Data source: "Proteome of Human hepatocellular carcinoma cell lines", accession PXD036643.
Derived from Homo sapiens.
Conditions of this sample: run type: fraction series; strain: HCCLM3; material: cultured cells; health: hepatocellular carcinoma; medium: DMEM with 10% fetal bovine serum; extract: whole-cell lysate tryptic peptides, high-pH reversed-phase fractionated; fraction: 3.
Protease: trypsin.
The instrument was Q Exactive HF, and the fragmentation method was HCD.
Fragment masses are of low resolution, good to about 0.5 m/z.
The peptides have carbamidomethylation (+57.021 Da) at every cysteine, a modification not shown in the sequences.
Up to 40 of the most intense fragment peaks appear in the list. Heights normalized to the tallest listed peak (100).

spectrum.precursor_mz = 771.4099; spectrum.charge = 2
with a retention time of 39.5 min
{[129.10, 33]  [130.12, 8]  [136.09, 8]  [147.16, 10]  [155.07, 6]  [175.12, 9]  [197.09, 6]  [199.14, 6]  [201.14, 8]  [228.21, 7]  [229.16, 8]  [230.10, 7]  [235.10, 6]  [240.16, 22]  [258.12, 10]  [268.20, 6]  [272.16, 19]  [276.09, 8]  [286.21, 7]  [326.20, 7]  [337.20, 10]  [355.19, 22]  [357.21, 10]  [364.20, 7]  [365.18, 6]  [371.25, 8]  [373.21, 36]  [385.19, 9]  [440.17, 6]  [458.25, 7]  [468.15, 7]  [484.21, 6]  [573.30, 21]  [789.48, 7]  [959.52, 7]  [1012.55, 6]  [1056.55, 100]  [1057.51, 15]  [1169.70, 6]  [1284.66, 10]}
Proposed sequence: EKDIPGLTDTTVPR [confident]
Chemical formula: C66H112N18O24 | Calculated monoisotopic mass: 1540.8097 Da | Backbone bonds with an ion: 9 of 13 | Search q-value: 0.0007 | Observed mass: 1540.805 Da
Peak assignments: 175.12 y1 +R, 272.16 y2 +P, 371.25 y3 +V, 573.30 y5 +TT, 789.48 y7 +TD, 959.52 y9 +GL, 1056.55 y10 +P, 1169.70 y11 +I, 1284.66 y12 +D, 258.12 b2 +EK, 373.21 b3 +D, 240.16 b2-H2O, 355.19 b3-H2O, 468.15 b4-H2O, 458.25 a4, 1057.51 y10 iso1